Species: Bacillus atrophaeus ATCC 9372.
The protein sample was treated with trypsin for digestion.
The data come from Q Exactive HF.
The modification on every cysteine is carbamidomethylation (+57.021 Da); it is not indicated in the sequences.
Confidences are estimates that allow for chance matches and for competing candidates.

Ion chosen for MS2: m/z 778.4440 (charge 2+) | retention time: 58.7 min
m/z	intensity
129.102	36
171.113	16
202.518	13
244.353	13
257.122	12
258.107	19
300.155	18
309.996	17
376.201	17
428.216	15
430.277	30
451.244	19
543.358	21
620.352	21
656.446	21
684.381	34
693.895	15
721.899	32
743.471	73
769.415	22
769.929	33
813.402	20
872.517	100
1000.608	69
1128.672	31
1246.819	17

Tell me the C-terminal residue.
R (arginine).

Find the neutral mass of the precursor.
Neutral mass: 1554.873 Da; formula: (m/z − 1.00728) × 2.

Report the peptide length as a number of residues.
The peptide has 14 residues.

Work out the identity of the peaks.
y4: 430.277
y5: 543.358
y6: 656.446
y7: 743.471
y8: 872.517
y9: 1000.608
y10: 1128.672
y13²⁺: 721.899
b2: 171.113
b3: 300.155
b4: 428.216
b6: 684.381
b7: 813.402
b11²⁺: 620.352
p-NH3²⁺: 769.929
int(QQ): 257.122
int(EQ): 258.107

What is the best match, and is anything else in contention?
LGEQQKESIILAAR
P(correct): 0.99

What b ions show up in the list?
b2, b3, b4, b6, b7 and b11.

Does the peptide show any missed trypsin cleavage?
Missed cleavages: 1; C-terminal to K6.

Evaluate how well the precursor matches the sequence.
The m/z should be 778.4438 in theory, so the error is +0.3 ppm.

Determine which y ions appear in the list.
y4, y5, y6, y7, y8, y9, y10 and y13.